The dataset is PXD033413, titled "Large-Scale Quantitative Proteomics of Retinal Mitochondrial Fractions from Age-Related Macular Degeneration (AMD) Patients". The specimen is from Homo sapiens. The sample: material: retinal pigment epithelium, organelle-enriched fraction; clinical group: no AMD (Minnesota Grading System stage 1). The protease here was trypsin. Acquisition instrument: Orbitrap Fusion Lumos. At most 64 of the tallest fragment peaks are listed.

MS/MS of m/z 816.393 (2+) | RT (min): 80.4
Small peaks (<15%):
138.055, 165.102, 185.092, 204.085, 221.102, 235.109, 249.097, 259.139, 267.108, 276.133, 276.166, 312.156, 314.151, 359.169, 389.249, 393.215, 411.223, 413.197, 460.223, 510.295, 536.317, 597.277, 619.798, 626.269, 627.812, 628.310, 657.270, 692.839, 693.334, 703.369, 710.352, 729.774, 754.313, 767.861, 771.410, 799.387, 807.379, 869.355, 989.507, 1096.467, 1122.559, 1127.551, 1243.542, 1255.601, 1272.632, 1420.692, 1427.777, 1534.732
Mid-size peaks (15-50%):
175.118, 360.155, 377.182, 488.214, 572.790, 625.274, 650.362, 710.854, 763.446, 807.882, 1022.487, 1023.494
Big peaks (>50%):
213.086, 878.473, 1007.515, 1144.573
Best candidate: PDFQHEDLNFLTR
ID confidence: very strong
Theoretical neutral mass: 1630.7740 Da | Intensity explained: 76% | Bond coverage: 12 of 12 | Protein: Peroxisomal acyl-coenzyme A oxidase 1 (ACOX1, Q15067) | Residues: 44-56 | Taxon: Homo sapiens
What each peak is: 1144.573 -> y9; 1007.515 -> y8; 213.086 -> b2; 878.473 -> y7; 763.446 -> y6; 360.155 -> b3; 175.118 -> y1; 572.790 -> y9^2+; 488.214 -> b4; 807.882 -> prec-17^2+; 650.362 -> y5; 710.854 -> y11^2+ isotope; 625.274 -> b5; 1272.632 -> y10; 628.310 -> y10-17^2+; 597.277 -> a5; 536.317 -> y4; 710.352 -> y11^2+; 389.249 -> y3; 185.092 -> a2; 276.166 -> y2; 249.097 -> int(HE-18); 989.507 -> y8-18; 1255.601 -> y10-17; 767.861 -> y12^2+; 754.313 -> b6; 276.133 -> int(FQ); 807.379 -> prec-18^2+; 1096.467 -> b9; 1127.551 -> y9-17; 627.812 -> y10-18^2+; 1243.542 -> b10; 267.108 -> int(HE); 259.139 -> y2-17; 1534.732 -> y12